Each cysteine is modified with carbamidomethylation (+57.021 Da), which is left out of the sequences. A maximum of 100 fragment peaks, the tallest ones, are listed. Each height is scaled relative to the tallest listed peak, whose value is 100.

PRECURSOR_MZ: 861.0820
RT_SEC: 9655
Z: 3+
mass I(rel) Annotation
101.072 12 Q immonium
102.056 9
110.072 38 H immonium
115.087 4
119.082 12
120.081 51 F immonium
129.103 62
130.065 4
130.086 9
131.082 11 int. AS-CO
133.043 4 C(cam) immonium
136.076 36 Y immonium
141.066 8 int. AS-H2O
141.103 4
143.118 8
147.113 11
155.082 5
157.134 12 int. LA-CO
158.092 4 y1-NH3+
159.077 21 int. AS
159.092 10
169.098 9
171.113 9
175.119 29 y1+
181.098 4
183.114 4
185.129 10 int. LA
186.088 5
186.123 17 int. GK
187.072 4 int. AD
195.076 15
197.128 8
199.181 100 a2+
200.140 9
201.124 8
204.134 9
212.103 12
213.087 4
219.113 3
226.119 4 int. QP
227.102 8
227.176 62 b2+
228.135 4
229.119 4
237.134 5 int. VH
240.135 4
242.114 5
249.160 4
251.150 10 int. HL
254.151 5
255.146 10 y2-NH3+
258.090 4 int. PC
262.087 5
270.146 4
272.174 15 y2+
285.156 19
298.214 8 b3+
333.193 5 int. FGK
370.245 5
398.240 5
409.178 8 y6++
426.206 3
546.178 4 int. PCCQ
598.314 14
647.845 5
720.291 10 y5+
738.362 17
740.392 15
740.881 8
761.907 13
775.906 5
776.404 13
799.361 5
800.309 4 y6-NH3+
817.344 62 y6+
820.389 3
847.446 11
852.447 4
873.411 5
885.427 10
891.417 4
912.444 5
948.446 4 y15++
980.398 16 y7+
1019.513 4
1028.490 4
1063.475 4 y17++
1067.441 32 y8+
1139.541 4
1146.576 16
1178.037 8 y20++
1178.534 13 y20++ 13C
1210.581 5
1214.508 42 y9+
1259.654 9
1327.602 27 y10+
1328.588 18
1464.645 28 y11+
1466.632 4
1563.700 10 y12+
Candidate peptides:
* LLASADDFGKVHLFSYPCCQPR (very high, 99%)
Chemical formula: C115H173N31O33S2
Calculated monoisotopic mass: 2580.2253 Da
Backbone bonds with an ion: 14 of 21
From protein: Echinoderm microtubule-associated protein-like 2 (EML2, O95834)
Position in protein: 587-608
Taxon: Homo sapiens
Neutral mass: 2580.224 Da

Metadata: Sample origin: Homo sapiens. Conditions of this sample: material: peripheral blood mononuclear cells; treatment: untreated control; extract: cytoplasmic proteins; method: LC-MS/MS, Q Exactive. Peptides were generated by digestion with trypsin. The method of fragmentation was HCD.